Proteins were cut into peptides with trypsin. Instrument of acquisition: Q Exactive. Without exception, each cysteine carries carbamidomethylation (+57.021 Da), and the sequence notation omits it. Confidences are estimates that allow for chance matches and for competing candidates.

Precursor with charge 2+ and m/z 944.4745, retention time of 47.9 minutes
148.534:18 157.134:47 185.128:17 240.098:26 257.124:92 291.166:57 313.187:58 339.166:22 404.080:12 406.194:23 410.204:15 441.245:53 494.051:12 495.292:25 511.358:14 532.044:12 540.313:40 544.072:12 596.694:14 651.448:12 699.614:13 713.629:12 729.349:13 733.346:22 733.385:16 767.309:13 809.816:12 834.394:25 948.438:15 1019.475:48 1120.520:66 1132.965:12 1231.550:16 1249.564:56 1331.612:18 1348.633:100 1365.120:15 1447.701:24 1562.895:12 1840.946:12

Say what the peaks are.
291.166 y3, 406.194 y4, 733.346 y9, 834.394 y10, 948.438 y11, 1019.475 y12, 1120.520 y13, 1249.564 y14, 1348.633 y15, 1447.701 y16, 185.128 b2, 313.187 b3, 441.245 b4, 540.313 b5, 1231.550 y14-H2O, 1331.612 y15-NH3, 157.134 a2, 257.124 int QQ

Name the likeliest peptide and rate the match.
AIQQVVETANTGGGGVDSGK
Assignment confidence: confident, 99%

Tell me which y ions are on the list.
y3, y4, y9, y10, y11, y12, y13, y14, y15 and y16.

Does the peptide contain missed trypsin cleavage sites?
No missed sites.

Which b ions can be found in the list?
b2, b3, b4 and b5.

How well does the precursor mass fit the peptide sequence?
The calculated m/z is 944.4740, so the error is +0.6 ppm.